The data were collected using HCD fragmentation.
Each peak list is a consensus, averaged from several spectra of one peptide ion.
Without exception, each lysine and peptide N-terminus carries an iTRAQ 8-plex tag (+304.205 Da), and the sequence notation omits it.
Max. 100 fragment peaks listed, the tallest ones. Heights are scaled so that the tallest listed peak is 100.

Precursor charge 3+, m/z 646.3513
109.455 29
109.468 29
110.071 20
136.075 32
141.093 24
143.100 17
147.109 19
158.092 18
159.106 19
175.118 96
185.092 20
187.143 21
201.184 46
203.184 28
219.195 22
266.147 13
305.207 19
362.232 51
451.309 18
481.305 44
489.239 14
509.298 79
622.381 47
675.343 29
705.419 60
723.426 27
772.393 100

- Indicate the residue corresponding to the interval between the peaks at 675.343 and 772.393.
  Subtraction gives 97.050, which matches the residue mass of proline (P) (97.053).

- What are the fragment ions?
  175.118: y1
489.239: y4
675.343: y6
772.393: y7
362.232: b1
509.298: b2
622.381: b3
723.426: b4
158.092: y1-NH3
705.419: b4-H2O
481.305: a2
185.092: int(PS)
305.207: cleaved tag

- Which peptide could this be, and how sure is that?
  * GFLTINSQPSVNAER (confidence 99%)

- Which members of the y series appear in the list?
  y1, y4, y6 and y7.